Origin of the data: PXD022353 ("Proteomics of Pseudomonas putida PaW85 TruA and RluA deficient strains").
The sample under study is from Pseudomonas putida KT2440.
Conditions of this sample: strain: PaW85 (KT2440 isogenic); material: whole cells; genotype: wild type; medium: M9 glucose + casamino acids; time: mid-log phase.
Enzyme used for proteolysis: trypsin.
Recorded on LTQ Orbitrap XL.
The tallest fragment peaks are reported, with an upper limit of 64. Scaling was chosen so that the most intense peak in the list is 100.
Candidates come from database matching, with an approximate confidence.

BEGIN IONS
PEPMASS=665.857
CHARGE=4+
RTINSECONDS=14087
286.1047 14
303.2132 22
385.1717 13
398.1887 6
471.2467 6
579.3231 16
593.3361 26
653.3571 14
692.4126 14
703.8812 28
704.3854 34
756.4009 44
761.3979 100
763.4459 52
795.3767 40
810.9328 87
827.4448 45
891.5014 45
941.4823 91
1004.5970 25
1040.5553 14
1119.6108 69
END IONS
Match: GIHATLYANVVDTSVDLQALFEKR 99%
Calculated monoisotopic mass: 2659.3970 Da | Explained intensity: 91% | Cleavages seen: 15 of 23 | Protein's organism: Pseudomonas putida | Neutral mass: 2659.399 Da
Peak assignments: 303.21 = y2 | 579.32 = y4 | 692.41 = y5 | 763.45 = y6 | 891.50 = y7 | 1004.60 = y8 | 1119.61 = y9 | 653.36 = y11++ | 703.88 = y12++ | 761.40 = y13++ | 810.93 = y14++ | 593.34 = b6 | 756.40 = b7 | 827.44 = b8 | 941.48 = b9 | 471.25 = b9++ | 1040.56 = b10 | 704.39 = y12++ 13C